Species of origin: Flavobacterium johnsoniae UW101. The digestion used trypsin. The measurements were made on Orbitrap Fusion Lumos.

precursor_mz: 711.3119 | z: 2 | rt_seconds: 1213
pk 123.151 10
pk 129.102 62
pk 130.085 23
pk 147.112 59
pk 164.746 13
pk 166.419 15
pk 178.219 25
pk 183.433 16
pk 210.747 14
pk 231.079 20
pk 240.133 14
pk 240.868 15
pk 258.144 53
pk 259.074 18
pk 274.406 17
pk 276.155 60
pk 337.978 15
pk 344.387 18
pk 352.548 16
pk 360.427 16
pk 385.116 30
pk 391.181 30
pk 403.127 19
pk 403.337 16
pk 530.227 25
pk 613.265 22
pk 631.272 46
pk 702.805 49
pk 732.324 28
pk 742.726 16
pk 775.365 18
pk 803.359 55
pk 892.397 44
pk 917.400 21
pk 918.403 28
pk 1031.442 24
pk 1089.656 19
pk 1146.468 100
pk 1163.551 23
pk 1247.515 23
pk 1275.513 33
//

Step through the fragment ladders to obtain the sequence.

Precursor m/z 711.3119 at 2+ works out to 1420.609 Da neutral mass.

y series, C-terminal residue first, counted from water plus a proton (19.018):
y1 147.112: +128.094 = K
y2 276.155: +129.043 = E
y3 391.181: +115.026 = D
y? 892.397: +501.216 = a gap of unknown composition
y? 1163.551: +271.154 = a gap of unknown composition
Spacing between the final y ion and MH+: 258.07 = possibly E + E

Stepping through the b ions from the N-terminus, beginning from a proton (1.007):
b2 259.074: +258.067 = possibly E + E
b? 530.227: +271.153 = a gap of unknown composition
b? 631.272: +101.045 = T
b? 732.324: +101.052 = T
b? 803.359: +71.035 = A
b? 917.400: +114.041 = N
b? 1031.442: +114.042 = N
b? 1146.468: +115.026 = D
b? 1275.513: +129.045 = E
MH+ minus water minus the last b ion: 128.09 = K

That gives (258.067 Da)(271.153 Da)TTANNDEK; these steps do not settle the rest.

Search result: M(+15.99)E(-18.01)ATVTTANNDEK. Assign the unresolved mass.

258.067 = M(+15.99)E(-18.01) (calculated 258.067)
271.153 = ATV (calculated 271.153)
The whole peptide comes to 1420.614 Da, against 1420.609 measured.

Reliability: highly likely
Labelled peaks:
b11: 1146.468
y1-H2O: 129.102
y2: 276.155
y1: 147.112
b8: 803.359
y2-H2O: 258.144
precursor-NH3++: 702.805
b6: 631.272
y8: 892.397
b12: 1275.513
y3: 391.181
b7: 732.324
b5: 530.227
b10: 1031.442
y1-NH3: 130.085
y11: 1163.551
a12: 1247.515
b6-H2O: 613.265
b9: 917.400
a2: 231.079
b2: 259.074
a8: 775.365